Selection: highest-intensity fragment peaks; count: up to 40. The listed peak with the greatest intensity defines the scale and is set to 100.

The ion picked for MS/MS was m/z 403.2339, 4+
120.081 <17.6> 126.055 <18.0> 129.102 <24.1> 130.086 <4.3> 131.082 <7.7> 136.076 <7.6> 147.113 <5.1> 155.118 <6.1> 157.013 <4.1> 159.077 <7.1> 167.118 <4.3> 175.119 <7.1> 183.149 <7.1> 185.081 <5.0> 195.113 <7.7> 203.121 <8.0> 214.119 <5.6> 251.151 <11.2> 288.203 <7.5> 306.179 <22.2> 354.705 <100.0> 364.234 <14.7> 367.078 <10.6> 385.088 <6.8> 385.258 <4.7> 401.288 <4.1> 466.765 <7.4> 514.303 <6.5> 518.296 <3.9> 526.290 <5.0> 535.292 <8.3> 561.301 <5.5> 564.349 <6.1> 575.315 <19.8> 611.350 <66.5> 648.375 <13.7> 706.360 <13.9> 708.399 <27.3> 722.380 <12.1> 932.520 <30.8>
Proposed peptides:
  TGGVLLHPIFGGGKEK (0.99)
Elemental formula: C74H120N20O20
Monoisotopic mass: 1608.8988 Da
Backbone bonds with an ion: 8 of 15
Organism: Homo sapiens
Observed mass: 1608.906 Da
Residues the ladder does not order: T1-G2, G3-V4, P8-I9, G12-E15
Fragment ions:
mz,ion
932.520,y9
129.102,y1-H2O
575.315,y6
120.081,F immonium
364.234,LLH internal
648.375,y12++
722.380,y7
535.292,y10++
131.082,a2
466.765,y9++
159.077,b2
214.119,GGV internal
147.113,y1
526.290,y10-H2O++
130.086,y1-NH3
518.296,y5

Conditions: Taxonomy: Homo sapiens. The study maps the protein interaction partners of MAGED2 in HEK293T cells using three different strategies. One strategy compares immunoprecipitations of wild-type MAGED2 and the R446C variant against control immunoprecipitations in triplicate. Recorded for this sample: strain: HEK293T; material: cells. Peptides were produced with trypsin as the protease. Ion dissociation was performed by HCD.